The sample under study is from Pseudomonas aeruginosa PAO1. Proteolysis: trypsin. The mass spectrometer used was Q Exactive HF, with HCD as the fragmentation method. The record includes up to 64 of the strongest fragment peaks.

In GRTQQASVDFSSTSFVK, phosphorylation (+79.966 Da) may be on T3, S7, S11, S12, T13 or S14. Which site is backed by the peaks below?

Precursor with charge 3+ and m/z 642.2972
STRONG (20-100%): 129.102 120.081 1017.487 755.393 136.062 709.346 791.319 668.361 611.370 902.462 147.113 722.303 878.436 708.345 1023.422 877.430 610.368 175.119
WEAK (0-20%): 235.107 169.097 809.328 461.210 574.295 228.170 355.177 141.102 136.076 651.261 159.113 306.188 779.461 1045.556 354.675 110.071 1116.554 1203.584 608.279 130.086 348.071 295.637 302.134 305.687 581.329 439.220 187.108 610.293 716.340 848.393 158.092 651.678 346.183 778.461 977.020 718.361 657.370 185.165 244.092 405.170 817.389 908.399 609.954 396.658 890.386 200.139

T3 fits b5 at 651.261, b6 at 722.303 and y11 at 1203.584; the alternative, S7, fails to. Take y7 at 755.393, y8 at 902.462 and y9 at 1017.487: this evidence fits T3 and not S11. y6 at 668.361, y7 at 755.393 and y9 at 1017.487 can be matched with the modification on T3, but not with it on S12. It is on T3, making the peptide GRT(+79.97)QQASVDFSSTSFVK.

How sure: very strong, 99%
What each peak is:
* 147.113 = y1
* 581.329 = y5
* 668.361 = y6
* 755.393 = y7
* 902.462 = y8
* 1017.487 = y9
* 1116.554 = y10
* 1203.584 = y11
* 651.261 = b5
* 722.303 = b6
* 809.328 = b7
* 405.170 = b7 2+
* 908.399 = b8
* 1023.422 = b9
* 129.102 = y1-H2O
* 130.086 = y1-NH3
* 228.170 = y2-H2O
* 791.319 = b7-H2O
* 396.658 = b7-NH3 2+
* 890.386 = b8-H2O
* 302.134 = int. SVD
* 120.081 = immonium F